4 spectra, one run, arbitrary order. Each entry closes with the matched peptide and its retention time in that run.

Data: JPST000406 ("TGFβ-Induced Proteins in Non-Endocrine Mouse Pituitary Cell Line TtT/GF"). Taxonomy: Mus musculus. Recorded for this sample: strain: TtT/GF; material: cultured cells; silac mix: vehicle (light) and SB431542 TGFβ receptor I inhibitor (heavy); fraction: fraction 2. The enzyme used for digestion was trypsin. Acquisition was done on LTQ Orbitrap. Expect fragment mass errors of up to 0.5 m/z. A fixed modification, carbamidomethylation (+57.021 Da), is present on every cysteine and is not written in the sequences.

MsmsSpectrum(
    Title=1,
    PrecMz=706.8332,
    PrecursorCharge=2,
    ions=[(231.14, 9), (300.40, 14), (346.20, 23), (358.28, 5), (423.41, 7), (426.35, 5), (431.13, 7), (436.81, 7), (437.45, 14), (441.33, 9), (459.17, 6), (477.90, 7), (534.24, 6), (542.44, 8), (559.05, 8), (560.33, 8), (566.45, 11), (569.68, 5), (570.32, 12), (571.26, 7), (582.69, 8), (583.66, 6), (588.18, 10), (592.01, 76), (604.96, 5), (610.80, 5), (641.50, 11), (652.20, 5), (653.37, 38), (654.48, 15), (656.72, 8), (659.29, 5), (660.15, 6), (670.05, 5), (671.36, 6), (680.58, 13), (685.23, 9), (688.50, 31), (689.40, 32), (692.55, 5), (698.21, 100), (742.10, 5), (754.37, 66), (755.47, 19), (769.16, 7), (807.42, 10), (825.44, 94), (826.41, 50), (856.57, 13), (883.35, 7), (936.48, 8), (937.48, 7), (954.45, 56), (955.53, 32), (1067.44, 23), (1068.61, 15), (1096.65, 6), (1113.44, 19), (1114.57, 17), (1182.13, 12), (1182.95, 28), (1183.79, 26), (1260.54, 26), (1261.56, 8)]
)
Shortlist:
1. TEDLEATSEHFK[+6.0201] | 0.99
Peak identities:
300.40 y2
437.45 y3
566.45 y4
653.37 y5
754.37 y6
825.44 y7
954.45 y8
477.90 y8++
1067.44 y9
534.24 y9++
592.01 y10++
231.14 b2
346.20 b3
459.17 b4
588.18 b5
659.29 b6
1113.44 b10
1260.54 b11
807.42 y7-H2O
936.48 y8-H2O
441.33 b4-H2O
570.32 b5-H2O
431.13 a4
560.33 a5
698.21 prec-H2O++
654.48 y5 iso1
755.47 y6 iso1
826.41 y7 iso1
955.53 y8 iso1
1068.61 y9 iso1
1114.57 b10 iso1
1261.56 b11 iso1
Eluted at 33.6 min

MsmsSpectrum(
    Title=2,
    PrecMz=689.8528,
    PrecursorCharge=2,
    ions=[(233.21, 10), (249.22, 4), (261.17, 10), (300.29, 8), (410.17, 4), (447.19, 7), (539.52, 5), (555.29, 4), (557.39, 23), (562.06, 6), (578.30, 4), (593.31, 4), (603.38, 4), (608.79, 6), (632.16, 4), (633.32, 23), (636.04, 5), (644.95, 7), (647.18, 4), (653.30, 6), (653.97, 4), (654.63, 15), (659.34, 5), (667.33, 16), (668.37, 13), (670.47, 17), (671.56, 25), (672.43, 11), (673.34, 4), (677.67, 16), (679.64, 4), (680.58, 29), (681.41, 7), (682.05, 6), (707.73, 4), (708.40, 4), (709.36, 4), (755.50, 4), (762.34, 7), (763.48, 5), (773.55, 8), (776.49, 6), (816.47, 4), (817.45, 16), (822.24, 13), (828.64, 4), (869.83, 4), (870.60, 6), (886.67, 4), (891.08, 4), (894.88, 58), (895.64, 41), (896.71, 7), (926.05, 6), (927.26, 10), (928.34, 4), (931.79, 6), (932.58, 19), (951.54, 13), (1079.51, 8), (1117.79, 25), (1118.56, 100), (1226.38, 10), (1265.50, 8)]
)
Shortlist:
1. IFGEDFIEQFK[+6.0201] | 0.99
Peak identities:
557.39 y4
670.47 y5
817.45 y6
932.58 y7
1118.56 y9
1265.50 y10
633.32 y10++
261.17 b2
447.19 b4
709.36 b6
822.24 b7
951.54 b8
1079.51 b9
1226.38 b10
410.17 y3-H2O
653.30 y5-NH3
233.21 a2
Eluted at 80.6 min

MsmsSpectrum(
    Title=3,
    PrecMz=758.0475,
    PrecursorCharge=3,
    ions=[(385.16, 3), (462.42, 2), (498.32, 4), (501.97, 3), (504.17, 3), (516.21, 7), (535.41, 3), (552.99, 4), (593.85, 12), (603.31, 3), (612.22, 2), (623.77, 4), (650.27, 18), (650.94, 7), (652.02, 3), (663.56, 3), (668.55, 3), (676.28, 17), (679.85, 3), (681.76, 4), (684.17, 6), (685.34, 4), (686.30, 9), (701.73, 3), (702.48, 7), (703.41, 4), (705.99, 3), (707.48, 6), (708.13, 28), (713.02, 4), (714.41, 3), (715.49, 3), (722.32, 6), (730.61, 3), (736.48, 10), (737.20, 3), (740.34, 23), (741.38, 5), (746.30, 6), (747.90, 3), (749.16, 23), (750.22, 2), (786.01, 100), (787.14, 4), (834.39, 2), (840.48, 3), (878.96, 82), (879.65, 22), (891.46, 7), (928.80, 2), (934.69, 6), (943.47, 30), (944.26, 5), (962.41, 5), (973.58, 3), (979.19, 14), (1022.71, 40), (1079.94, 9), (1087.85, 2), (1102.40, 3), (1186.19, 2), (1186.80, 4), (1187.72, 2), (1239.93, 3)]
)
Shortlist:
1. IDSAEWGVDLPSVEAQLGSHR[+6.0201] | 0.99
Peak identities:
593.85 y11++
650.27 y12++
708.13 y13++
786.01 y15++
878.96 y16++
943.47 y17++
979.19 y18++
1022.71 y19++
1079.94 y20++
516.21 b5
686.30 y6-NH3
676.28 b13-H2O++ or y19-H2O+++
Eluted at 72.3 min

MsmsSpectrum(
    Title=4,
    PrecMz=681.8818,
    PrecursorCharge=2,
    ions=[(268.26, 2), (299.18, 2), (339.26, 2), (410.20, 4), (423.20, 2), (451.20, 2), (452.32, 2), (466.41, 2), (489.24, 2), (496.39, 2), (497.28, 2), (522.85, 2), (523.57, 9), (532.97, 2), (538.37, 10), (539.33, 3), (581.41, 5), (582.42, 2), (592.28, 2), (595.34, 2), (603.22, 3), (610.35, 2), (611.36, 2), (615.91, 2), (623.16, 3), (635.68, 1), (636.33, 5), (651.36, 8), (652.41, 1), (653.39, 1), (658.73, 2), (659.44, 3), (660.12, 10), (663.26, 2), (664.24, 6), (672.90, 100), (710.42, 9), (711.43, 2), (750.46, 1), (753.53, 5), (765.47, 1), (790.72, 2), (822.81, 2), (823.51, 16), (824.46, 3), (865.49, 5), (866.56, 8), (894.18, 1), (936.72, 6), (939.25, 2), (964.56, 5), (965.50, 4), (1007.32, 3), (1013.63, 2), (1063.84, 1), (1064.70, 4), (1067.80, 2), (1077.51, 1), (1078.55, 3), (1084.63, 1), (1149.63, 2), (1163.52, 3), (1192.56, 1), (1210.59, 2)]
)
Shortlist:
1. QAVQILEELADK[+6.0201] | 0.99
Peak identities:
268.26 y2
339.26 y3
581.41 y5
710.42 y6
823.51 y7
936.72 y8
1064.70 y9
410.20 b4-NH3
1078.55 b10-NH3
672.90 prec-H2O++
711.43 y6 iso1
824.46 y7 iso1
Eluted at 68.9 min